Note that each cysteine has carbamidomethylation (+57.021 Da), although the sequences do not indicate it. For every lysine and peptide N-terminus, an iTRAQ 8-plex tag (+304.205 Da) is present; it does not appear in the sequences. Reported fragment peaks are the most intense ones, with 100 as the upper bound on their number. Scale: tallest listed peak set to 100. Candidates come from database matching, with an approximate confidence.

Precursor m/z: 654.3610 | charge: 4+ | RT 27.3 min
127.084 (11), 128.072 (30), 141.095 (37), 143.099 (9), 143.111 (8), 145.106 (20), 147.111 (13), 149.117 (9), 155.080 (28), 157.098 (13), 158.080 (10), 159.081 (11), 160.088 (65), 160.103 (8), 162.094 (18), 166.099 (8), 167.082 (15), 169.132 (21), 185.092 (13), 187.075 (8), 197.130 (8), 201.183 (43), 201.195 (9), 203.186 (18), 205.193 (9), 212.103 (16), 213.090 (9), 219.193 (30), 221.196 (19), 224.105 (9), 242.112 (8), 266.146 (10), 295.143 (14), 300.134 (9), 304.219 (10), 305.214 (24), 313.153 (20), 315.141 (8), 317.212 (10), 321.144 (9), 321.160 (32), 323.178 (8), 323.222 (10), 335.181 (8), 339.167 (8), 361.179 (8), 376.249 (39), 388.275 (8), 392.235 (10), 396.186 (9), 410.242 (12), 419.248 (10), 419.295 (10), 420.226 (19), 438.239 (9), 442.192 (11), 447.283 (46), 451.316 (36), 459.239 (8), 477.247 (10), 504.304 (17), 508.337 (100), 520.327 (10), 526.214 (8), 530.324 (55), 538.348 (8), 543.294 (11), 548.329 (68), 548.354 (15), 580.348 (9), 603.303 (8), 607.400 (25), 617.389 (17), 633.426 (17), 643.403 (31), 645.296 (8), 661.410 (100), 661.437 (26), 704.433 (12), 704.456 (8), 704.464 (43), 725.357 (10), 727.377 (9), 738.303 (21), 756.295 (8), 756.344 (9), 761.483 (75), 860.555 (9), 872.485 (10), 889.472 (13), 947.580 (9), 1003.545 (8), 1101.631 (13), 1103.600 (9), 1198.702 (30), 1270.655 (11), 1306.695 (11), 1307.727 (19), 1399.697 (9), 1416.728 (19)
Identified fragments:
- 242.112: GPS internal
- 305.214: cleaved tag
- 339.167: PGPS internal
- 376.249: b1
- 419.295: a2
- 442.192: PNTE internal
- 447.283: b2
- 451.316: y1
- 508.337: y2
- 530.324: b3-H2O
- 548.329: b3
- 607.400: y3
- 643.403: b4-H2O
- 661.410: b4
- 704.464: y4
- 761.483: y5
- 860.555: y6
- 947.580: y7
- 1198.702: y10
- 1270.655: b10-H2O
- 1399.697: b11-NH3
- 1416.728: b11
Likeliest peptide: AATLPNTEGEQPGPSVGPVGK
Confidence in the match: very high, 99%
Other contenders: none
Chemical formula: C100[13C]14H188N30[15N]2O37
Matched intensity: 41%
Backbone bonds with an ion: 12 of 20
Protein's organism: Mus musculus
Measured neutral mass: 2613.415 Da

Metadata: Material from Mus musculus was analysed. Conditions of this sample: material: cultured fibroblast cells; time: 24 h treatment; medium: DMEM with 10% fetal bovine serum; mixed in run: normal NIH-3T3 and Ras-transformed NIH-3T3 cells treated with vehicle (DMSO), geldanamycin, PU-H71 or pochoxime A. Protease used: trypsin. Acquisition instrument: TripleTOF 5600.